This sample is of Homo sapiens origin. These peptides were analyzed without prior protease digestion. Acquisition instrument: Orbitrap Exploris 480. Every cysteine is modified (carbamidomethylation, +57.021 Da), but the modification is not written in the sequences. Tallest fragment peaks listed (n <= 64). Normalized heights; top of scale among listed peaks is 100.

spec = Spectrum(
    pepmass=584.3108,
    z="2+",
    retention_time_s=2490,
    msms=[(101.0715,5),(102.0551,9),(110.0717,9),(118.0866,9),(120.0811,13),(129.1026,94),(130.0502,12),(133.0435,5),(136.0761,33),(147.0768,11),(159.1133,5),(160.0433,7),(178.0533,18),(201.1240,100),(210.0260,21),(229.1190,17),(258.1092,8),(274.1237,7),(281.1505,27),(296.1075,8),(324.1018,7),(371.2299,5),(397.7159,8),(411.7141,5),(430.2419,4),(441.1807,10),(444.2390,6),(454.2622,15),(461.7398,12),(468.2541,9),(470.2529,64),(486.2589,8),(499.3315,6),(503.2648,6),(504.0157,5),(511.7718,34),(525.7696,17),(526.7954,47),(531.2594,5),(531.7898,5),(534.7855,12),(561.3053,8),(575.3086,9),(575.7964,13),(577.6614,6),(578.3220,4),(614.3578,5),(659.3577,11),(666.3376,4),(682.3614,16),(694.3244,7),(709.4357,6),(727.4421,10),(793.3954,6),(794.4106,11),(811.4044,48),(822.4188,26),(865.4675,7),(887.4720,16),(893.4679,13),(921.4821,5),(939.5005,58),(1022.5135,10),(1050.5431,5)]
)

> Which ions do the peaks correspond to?
118.0866 -> y1 +V; 281.1505 -> y2 +Y; 441.1807 -> y3 +C; 682.3614 -> y5 +KL; 811.4044 -> y6 +E; 939.5005 -> y7 +K; 470.2529 -> y7++; 526.7954 -> y8++ +I; 229.1190 -> b2 +DI; 486.2589 -> b4 +KE; 614.3578 -> b5 +K; 727.4421 -> b6 +L; 887.4720 -> b7 +C; 444.2390 -> b7++; 525.7696 -> b8++ +Y; 793.3954 -> y6-H2O; 921.4821 -> y7-H2O; 461.7398 -> y7-NH3++; 201.1240 -> a2; 575.3086 -> parent-H2O++; 575.7964 -> parent-NH3++; 274.1237 -> internal LC; 296.1075 -> internal CY-CO; 324.1018 -> internal CY; 371.2299 -> internal IKE; 531.2594 -> internal EKLC; 102.0551 -> immonium E; 133.0435 -> immonium C(cam); 136.0761 -> immonium Y

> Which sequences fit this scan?
DIKEKLCYV
ID confidence: 99%